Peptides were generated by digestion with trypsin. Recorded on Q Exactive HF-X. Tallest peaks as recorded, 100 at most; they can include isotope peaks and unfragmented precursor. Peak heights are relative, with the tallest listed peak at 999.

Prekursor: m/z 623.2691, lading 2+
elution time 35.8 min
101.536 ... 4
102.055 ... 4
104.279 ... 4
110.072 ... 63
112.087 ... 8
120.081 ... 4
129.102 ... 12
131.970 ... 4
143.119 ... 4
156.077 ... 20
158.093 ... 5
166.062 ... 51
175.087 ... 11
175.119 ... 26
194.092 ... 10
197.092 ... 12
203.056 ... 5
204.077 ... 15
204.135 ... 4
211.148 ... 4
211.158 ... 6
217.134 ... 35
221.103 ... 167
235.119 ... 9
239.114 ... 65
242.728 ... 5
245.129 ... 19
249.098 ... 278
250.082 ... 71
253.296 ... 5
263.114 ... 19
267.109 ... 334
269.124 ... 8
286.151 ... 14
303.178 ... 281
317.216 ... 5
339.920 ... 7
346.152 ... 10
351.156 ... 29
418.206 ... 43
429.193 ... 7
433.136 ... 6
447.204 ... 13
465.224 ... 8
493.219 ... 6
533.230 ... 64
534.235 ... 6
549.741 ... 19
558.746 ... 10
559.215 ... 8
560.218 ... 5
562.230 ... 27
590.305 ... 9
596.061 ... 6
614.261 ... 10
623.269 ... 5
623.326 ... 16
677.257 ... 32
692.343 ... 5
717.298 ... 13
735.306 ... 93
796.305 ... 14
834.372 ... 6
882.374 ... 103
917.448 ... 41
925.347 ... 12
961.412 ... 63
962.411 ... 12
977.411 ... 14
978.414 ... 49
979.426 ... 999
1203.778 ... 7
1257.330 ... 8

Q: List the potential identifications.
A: EHPFW[+15.9949]DDQR
How sure: highly likely, 90%

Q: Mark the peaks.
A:
a1: 102.055
Imm-H: 110.072
Imm-R-NH3: 112.087
Imm-F: 120.081
y1-NH3: 158.093
y1: 175.119
internal PF-CO: 217.134
internal HP: 235.119
a2: 239.114
internal PF: 245.129
b2-H2O: 249.098
b2: 267.109
y2-NH3: 286.151
y2: 303.178
b3-H2O: 346.152
y3: 418.206
internal W[+15.9949]DD: 433.136
internal PFW[+15.9949]: 447.204
b4-H2O: 493.219
y4: 533.230
y4+i: 534.235
y8-H2O²⁺: 549.741
y8²⁺: 558.746
internal PFW[+15.9949]D: 562.230
prec-H2O²⁺: 614.261
prec²⁺: 623.269
internal PFW[+15.9949]DD: 677.257
y5-H2O: 717.298
y5: 735.306
y6: 882.374
b7-H2O: 925.347
y7-H2O: 961.412
y7-H2O+i: 962.411
y7: 979.426

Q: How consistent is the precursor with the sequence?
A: The calculated value is m/z 623.2678, and the resulting error is +2.1 ppm.

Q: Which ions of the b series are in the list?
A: b2.